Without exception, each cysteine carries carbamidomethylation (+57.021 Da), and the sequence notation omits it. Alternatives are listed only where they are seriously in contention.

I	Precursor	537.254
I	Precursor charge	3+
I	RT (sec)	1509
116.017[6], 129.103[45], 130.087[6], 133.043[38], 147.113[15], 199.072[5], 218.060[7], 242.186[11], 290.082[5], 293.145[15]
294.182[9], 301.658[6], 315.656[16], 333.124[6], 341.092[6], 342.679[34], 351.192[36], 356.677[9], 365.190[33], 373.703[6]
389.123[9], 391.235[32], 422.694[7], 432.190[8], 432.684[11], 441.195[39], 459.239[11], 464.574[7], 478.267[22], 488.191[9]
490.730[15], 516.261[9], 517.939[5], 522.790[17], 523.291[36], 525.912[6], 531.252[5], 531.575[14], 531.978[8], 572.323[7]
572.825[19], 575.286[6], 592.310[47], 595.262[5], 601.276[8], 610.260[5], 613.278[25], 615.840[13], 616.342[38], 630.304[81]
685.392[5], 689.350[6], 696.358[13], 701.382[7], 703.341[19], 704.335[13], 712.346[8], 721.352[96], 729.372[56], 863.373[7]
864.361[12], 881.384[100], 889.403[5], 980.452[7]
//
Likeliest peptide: KIGCGNVCENSPFK - 0.99
Modified residues: only the fixed ones
Matched intensity: 71%
Bonds covered: 11 of 13
Observed mass: 1608.740 Da
Annotation: 129.10 [y1-H2O], 130.09 [y1-NH3], 133.04 [imm C(cam)], 147.11 [y1], 218.06 [internal GC], 242.19 [b2], 290.08 [internal CE], 294.18 [y2], 315.66 [b6^2+], 356.68 [b7-NH3^2+], 365.19 [b7^2+], 389.12 [internal GCGN], 391.24 [y3], 432.19 [y7-H2O^2+], 432.68 [y7-NH3^2+], 441.20 [y7^2+], 459.24 [b4], 478.27 [y4], 490.73 [y8^2+], 516.26 [b5], 531.25 [precursor-H2O^3+], 531.58 [precursor-NH3^3+], 575.29 [y5-NH3], 592.31 [y5], 610.26 [b11^2+], 613.28 [b6-NH3], 630.30 [b6], 701.38 [a7], 703.34 [y6-H2O], 712.35 [b7-NH3], 721.35 [y6], 729.37 [b7], 863.37 [y7-H2O], 864.36 [y7-NH3], 881.38 [y7], 889.40 [b8], 980.45 [y8]

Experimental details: Sample details: run type: standard. Peptide fragmentation: HCD. The sample consists of synthetic peptides.